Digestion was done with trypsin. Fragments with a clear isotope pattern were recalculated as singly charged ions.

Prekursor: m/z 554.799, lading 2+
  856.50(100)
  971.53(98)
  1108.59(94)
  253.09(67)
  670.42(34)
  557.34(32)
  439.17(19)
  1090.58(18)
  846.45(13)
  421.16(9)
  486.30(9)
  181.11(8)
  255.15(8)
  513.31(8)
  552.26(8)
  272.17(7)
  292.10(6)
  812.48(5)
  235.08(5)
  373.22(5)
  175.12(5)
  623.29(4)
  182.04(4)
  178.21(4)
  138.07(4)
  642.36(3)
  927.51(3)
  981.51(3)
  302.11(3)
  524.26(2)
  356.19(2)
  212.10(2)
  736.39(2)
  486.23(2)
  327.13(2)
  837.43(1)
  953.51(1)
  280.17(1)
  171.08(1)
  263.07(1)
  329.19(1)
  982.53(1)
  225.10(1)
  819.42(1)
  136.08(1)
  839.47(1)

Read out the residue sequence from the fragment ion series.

With a charge of 2+, the precursor at m/z 554.799 amounts to 1107.583 Da as a neutral molecule.

y-ion ladder, read starting at the C-terminus, from H2O plus a proton (19.018):
y1 175.12: +156.10 = R
y2 272.17: +97.05 = P
y3 373.22: +101.05 = T
y4 486.30: +113.08 = L/I
y5 557.34: +71.04 = A
y6 670.42: +113.08 = L/I
y7 856.50: +186.08 = W
y8 971.53: +115.03 = D
MH+ - last y ion: 137.06 = H

b ions, from the N-terminus, starting at a proton (1.007):
b2 253.09: +252.08 = possibly D + H
b3 439.17: +186.08 = W
b4 552.26: +113.09 = L/I
b5 623.29: +71.03 = A
b7 837.43: +214.14 = possibly L/I + T
From the last b ion up to MH+ less water: 253.15 = possibly P + R

The matched sequence, HDWLALTPR, has a theoretical mass of 1107.583 Da. Telling L from I takes more than these masses.

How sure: 0.99
What each peak is:
175.12 y(1)+
225.10 a(2)+
235.08 b(2)-H2O+
253.09 b(2)+
255.15 y(2)-NH3+
272.17 y(2)+
302.11 int DW
356.19 y(3)-NH3+
373.22 y(3)+
421.16 b(3)-H2O+
439.17 b(3)+
486.23 int DWLA
486.30 y(4)+
524.26 a(4)+
552.26 b(4)+
557.34 y(5)+
623.29 b(5)+
670.42 y(6)+
819.42 b(7)-H2O+
837.43 b(7)+
839.47 y(7)-NH3+
856.50 y(7)+
971.53 y(8)+
1108.59 precursor+